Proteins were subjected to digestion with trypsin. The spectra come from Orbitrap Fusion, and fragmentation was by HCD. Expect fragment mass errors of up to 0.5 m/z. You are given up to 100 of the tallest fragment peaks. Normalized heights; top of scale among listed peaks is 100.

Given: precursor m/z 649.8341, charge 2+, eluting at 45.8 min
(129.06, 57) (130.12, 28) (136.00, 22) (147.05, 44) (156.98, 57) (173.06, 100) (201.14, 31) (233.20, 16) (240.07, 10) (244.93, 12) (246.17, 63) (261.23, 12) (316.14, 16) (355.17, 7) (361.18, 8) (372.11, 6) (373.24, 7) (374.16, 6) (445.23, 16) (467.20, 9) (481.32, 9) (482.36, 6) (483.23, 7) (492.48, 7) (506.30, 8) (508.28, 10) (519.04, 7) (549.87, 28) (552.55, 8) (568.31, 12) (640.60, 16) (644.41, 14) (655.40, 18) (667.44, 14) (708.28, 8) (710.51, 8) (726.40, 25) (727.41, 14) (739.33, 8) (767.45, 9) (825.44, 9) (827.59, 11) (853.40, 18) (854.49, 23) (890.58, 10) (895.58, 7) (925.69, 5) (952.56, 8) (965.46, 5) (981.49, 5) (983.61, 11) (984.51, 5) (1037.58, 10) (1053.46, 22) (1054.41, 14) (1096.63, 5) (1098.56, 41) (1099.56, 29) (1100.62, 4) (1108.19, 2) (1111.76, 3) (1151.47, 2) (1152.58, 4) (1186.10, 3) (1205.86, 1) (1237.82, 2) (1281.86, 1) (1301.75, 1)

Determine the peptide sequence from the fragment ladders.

The precursor at m/z 649.8341, charge 2+, has a neutral mass of 1297.654 Da.

y ladder, starting at 19.018 for water plus a proton, read from the C-terminus:
y1 147.05: +128.03 = K/Q
y2 246.17: +99.12 = V
y3 361.18: +115.01 = D
y4 508.28: +147.10 = F
y5 655.40: +147.12 = F
y6 726.40: +71.00 = A
y7 854.49: +128.09 = K/Q
y8 983.61: +129.12 = E
y9 1098.56: +114.95 = D
What remains between the final y ion and the whole peptide (MH+)? 200.10 = possibly A + E, or C + P, or L/I + S, or T + V

b ions in order from the N-terminus, measured from a proton (1.007):
b2 201.14: +200.13 = possibly A + E, or C + P, or L/I + S, or T + V
b3 316.14: +115.00 = D
b4 445.23: +129.09 = E
b6 644.41: +199.18 = possibly A + K/Q
b 1053.46: +409.05 = an unassigned stretch
b 1152.58: +99.12 = V
Spacing between the final b ion and MH+ minus water: 128.07 = K/Q

Sequence with mass gaps: [200.13]DE(K/Q)AFFDV(K/Q).

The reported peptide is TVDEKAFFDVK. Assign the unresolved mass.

200.13 Da is TV, whose residues add up to 200.116.
Total: 1297.655 Da calculated, 1297.654 Da from the precursor.

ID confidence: secure
Fragment annotation: 129.06 (y1-H2O); 147.05 (y1); 173.06 (a2); 201.14 (b2); 246.17 (y2); 316.14 (b3); 361.18 (y3); 445.23 (b4); 483.23 (y8-H2O 2+); 492.48 (y8 2+); 508.28 (y4); 549.87 (y9 2+); 644.41 (b6); 655.40 (y5); 726.40 (y6); 727.41 (y6 isotope); 854.49 (y7); 965.46 (y8-H2O); 983.61 (y8); 984.51 (y8 isotope); 1053.46 (b9); 1054.41 (b9 isotope); 1098.56 (y9); 1099.56 (y9 isotope); 1152.58 (b10)